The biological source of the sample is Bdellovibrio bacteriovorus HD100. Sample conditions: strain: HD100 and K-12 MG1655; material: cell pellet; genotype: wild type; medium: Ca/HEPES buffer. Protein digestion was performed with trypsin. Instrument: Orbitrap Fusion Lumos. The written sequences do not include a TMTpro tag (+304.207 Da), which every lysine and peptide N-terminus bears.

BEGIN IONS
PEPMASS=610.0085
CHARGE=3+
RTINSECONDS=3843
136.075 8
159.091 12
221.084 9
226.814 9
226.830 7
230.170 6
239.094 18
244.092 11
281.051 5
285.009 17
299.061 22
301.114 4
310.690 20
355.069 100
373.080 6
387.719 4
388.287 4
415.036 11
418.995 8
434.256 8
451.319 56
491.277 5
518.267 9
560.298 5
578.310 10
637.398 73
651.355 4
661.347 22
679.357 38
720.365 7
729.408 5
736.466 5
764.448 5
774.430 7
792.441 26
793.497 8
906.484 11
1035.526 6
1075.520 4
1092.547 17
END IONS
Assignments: y1 +K (451.319), y2 +W (637.398), y3 +V (736.466), b1 +E (434.256), b2 +G (491.277), b3 +S (578.310), b4 +T (679.357), b5 +L (792.441), b6 +N (906.484), b7 +E (1035.526), b8 +G (1092.547), y2-NH3^2+ (310.690), b3-H2O (560.298), b4-H2O (661.347), b5-H2O (774.430), b8-NH3 (1075.520), a5 (764.448), internal NE (244.092), internal NEG (301.114), imm. W (159.091)
Call: EGSTLNEGVWK
Posterior probability: 0.99
Alternative assignments: none in contention
PTMs: only the fixed ones | Chemical formula: C69[13C]14H132N16[15N]4O25 | Precursor error: +0.7 ppm | Intensity explained: 57% | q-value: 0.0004 | Taxon: Bdellovibrio bacteriovorus | Precursor neutral mass: 1827.004 Da